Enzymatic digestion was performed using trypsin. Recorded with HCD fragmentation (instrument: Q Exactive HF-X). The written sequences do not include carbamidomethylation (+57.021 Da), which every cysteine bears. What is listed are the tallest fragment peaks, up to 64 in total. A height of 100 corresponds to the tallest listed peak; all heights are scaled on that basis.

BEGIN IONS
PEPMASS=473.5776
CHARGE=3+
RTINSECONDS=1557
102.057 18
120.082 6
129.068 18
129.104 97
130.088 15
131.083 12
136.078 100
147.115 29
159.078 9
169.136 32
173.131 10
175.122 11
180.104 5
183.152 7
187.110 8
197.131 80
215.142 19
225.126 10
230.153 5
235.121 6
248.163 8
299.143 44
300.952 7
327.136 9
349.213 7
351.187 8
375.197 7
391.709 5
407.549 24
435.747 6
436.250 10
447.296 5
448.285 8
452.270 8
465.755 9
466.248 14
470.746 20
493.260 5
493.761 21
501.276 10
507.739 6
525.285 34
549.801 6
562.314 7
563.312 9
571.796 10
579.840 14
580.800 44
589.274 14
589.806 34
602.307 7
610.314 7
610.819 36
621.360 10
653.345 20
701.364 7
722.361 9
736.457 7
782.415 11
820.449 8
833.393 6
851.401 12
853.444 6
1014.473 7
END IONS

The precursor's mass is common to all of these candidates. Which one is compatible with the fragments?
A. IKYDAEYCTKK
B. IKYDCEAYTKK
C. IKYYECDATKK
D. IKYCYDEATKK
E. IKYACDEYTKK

C, i.e. IKYYECDATKK. Matched fragment ions of the b and y series: 4 for A, 4 for B, 7 for C, 5 for D and 4 for E.

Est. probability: 98%
Fragment assignments: imm Y at 136.08, y_1-H2O at 129.10, y_1 at 147.12, imm E at 102.06, y_1-NH3 at 130.09, y_9²⁺ at 589.27, y_7 at 851.40, y_6 at 722.36, y_8 at 1014.47, y_7-H2O at 833.39, y_8²⁺ at 507.74, y_4 at 447.30